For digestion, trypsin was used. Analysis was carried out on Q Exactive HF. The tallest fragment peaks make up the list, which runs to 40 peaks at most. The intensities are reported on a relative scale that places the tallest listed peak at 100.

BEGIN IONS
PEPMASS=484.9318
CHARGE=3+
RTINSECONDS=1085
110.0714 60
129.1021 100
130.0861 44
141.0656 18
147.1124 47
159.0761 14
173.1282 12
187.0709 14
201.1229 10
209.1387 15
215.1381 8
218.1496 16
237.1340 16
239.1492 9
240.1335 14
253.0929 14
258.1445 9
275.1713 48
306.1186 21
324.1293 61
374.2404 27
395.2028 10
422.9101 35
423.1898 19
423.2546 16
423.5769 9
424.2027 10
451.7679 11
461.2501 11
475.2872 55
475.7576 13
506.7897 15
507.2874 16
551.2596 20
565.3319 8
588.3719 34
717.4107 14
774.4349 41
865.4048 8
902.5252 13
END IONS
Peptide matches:
* ADHVQKGEITVGAK, 99%
Mods: none
Molecular formula: C62H105N19O21
Precursor error: +0.2 ppm
Cleavages seen: 12 of 13
Order not shown by the fragments: V4-Q5
Explained peaks:
110.0714,imm H
129.1021,y1-H2O
130.0861,y1-NH3
147.1124,y1
159.0761,a2
187.0709,b2
201.1229,y2-NH3
209.1387,internal-HV-CO
215.1381,internal-IT
218.1496,y2
237.1340,internal-HV
253.0929,internal-DH
258.1445,y3-NH3
275.1713,y3
306.1186,b3-H2O
324.1293,b3
374.2404,y4
422.9101,y12+++
424.2027,b8-H2O++
451.7679,y9++
461.2501,y13+++
475.2872,y5
506.7897,y10-H2O++
507.2874,y10-NH3++
551.2596,b5
565.3319,y11++
588.3719,y6
717.4107,y7
774.4349,y8
902.5252,y9